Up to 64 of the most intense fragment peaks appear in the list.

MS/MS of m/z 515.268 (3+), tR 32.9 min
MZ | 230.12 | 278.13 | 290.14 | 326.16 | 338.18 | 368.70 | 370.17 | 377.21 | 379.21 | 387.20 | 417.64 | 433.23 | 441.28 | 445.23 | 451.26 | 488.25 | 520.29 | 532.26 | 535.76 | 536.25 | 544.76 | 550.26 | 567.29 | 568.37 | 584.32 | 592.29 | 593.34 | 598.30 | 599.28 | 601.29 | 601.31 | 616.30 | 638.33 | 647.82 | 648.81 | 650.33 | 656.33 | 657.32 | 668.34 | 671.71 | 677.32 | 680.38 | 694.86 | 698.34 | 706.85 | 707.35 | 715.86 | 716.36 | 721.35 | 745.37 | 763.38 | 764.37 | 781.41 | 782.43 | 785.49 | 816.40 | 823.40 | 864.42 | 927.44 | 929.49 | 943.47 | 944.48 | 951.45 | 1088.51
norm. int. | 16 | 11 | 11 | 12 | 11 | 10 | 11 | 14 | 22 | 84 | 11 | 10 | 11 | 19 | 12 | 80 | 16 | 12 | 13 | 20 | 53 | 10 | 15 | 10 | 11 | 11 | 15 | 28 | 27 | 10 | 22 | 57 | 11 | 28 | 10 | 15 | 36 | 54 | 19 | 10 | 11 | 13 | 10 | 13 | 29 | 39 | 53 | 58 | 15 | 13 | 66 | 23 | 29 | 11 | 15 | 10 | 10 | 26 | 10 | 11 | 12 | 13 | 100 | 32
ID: LTQLHSTFQTPDR [0.99]
Formula: C67H106N20O22
Intensity explained: 65%
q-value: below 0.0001
Species: Homo sapiens
Neutral mass: 1542.782 Da
Residues the ladder does not order: T2-Q3, D12-R13
Marked peaks: y8 951.45, y3 387.20, y4 488.25, y6 763.38, y12++ 13C 716.36, y5 616.30, y9++ 544.76, y12++ 715.86, y12-NH3++ 707.35, y11-H2O++ 656.33, y9 1088.51, y12-H2O++ 706.85, b7 781.41, y5-H2O 598.30, y5-NH3 599.28, y7 864.42, y10++ 601.31, internal QLH 379.21, y9-NH3++ 536.25, b5 593.34, y9-H2O++ 535.76, y6-H2O 745.37, b6 680.38, y2 290.14, y10-H2O++ 592.29, internal LHS 338.18, y3-NH3 370.17

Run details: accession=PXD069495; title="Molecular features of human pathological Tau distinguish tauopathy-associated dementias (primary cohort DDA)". Sample organism: Homo sapiens. Sample details: material: cerebral cortex; clinical group: chronic traumatic encephalopathy; extract: sarkosyl-insoluble fraction. Digested with trypsin. Instrument = timsTOF Pro.